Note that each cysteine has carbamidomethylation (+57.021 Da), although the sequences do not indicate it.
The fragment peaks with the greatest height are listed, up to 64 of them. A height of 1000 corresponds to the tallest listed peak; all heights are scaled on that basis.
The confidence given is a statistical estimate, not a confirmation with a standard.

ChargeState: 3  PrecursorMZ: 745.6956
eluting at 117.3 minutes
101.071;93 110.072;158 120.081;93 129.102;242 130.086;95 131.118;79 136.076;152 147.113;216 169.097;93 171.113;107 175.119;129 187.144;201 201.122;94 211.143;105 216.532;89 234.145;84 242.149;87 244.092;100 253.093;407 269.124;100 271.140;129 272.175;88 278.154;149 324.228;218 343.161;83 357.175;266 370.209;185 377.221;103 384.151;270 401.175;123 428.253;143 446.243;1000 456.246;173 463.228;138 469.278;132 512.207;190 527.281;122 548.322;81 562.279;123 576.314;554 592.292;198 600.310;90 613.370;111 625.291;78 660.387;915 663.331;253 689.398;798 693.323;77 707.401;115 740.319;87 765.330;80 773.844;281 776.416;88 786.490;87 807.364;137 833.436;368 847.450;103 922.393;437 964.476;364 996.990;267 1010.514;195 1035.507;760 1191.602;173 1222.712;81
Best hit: HDPLLIPGNDQIDNMDSNVK, probability 90%
Formula: C94H151N27O34S
Calculated monoisotopic mass: 2234.0637 Da
Mass error: +0.5 ppm
Explained intensity: 38%
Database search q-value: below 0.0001
Source protein: Calcium-activated potassium channel subunit alpha-1 (KCNMA1, Q12791)
Organism: Homo sapiens
Measured neutral mass: 2234.065 Da
Order not fixed by the main ion series: H1-D2, P3-L4, P7-I12, D16-V19
Labelled peaks: 101.07 (imm(Q)) | 110.07 (imm(H)) | 129.10 (y1-18) | 130.09 (y1-17) | 147.11 (y1) | 253.09 (b2) | 269.12 (internal PGN) | 324.23 (internal PLL) | 343.16 (internal IDN) | 384.15 (internal PGND) | 463.23 (b4) | 512.21 (internal PGNDQ) | 548.32 (a5) | 562.28 (y5) | 576.31 (b5) | 592.29 (b11-17(2+)) | 625.29 (internal PGNDQI) | 689.40 (b6) | 693.32 (y6) | 765.33 (y14-17(2+)) | 773.84 (y14(2+)) | 807.36 (y7) | 922.39 (y8)
Likely also present: ADIGVAMGIAGSDVSK, charge 2, m/z 745.88; its peaks: 234.15 (y2) | 357.18 (b4) | 456.25 (b5) | 527.28 (b6) | 663.33 (y7) | 776.42 (y8) | 833.44 (y9) | 964.48 (y10) | 1035.51 (y11) | 1191.60 (y13)

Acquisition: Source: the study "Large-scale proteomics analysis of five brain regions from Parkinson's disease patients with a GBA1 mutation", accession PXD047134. Species of origin: Homo sapiens. Experimental condition: material: brain tissue; clinical group: idiopathic Parkinson's disease. Cleaved with trypsin. Fragmentation: HCD; instrument: Q Exactive HF.